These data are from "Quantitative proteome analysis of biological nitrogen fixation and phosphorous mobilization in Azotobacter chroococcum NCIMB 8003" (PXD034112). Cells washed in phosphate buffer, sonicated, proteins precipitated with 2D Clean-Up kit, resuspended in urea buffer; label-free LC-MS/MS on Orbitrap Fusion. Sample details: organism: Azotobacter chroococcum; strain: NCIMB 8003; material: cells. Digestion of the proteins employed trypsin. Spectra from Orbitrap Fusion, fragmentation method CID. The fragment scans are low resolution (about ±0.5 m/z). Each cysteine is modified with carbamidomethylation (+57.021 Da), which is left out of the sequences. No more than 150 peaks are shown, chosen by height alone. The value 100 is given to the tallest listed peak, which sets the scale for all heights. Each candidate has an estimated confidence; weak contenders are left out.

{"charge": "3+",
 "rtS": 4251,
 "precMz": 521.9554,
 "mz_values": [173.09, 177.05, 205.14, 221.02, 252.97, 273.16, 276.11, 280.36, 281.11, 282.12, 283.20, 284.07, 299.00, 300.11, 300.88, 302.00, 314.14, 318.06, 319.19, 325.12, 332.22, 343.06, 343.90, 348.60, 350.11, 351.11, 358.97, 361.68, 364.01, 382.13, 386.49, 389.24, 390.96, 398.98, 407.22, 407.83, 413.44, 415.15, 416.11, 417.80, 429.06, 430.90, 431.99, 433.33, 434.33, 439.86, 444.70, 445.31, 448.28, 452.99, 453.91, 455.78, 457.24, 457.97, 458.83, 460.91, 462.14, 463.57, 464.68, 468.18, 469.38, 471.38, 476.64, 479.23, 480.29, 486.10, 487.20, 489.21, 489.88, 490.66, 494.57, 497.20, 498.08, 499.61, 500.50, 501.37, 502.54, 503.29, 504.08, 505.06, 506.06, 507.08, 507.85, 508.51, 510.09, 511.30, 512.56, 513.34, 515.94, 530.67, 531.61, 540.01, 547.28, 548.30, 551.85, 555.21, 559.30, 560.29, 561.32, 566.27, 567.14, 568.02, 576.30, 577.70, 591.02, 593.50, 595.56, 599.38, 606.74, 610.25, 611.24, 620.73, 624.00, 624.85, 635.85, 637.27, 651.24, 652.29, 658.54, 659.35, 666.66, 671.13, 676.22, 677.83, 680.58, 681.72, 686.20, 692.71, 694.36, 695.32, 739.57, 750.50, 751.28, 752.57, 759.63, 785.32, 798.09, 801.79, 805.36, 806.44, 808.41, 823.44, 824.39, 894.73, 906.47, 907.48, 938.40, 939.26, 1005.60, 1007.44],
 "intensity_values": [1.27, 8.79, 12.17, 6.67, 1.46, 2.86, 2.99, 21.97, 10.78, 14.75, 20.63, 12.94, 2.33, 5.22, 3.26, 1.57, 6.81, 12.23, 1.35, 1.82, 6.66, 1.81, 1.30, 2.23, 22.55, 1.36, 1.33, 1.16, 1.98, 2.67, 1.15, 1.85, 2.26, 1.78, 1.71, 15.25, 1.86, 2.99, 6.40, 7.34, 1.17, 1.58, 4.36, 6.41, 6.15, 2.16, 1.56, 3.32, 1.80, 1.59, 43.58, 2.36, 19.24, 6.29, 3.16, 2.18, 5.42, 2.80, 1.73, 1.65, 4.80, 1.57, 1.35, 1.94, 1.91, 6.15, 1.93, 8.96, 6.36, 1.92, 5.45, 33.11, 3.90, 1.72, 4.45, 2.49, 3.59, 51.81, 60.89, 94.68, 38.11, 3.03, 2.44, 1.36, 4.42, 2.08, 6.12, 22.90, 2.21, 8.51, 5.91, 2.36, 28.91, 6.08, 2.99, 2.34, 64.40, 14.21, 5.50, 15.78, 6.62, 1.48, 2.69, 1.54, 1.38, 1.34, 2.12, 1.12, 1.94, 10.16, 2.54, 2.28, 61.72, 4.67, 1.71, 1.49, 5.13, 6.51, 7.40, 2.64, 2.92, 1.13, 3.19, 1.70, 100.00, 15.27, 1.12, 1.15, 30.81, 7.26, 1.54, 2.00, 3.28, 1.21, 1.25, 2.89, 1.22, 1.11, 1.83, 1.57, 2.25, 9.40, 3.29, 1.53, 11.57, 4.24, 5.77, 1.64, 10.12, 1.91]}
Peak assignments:
mz,ion
276.11,y2 +TR
462.14,y4 +GE
559.30,y5 +P
280.36,y5^2
407.83,y7^2 +RV
457.24,y8^2 +V
530.67,y9^2 +F
566.27,y10^2 +A
624.00,y11^2 +D
680.58,y12^2 +L
205.14,b2 +GF
318.06,b3 +L
433.33,b4 +D
504.08,b5 +A
651.24,b6 +F
906.47,b8 +VR
453.91,b8^2
1005.60,b9 +V
177.05,a2
503.29,b9^2 or y13^3
560.29,y5 M+1
907.48,b8 M+1
Best candidate: GFLDAFVRVPGETR (secure)
Mods: none
Chemical formula: C71H110N20O20
Precursor error: +15.2 ppm
Intensity explained: 44%
Measured neutral mass: 1562.844 Da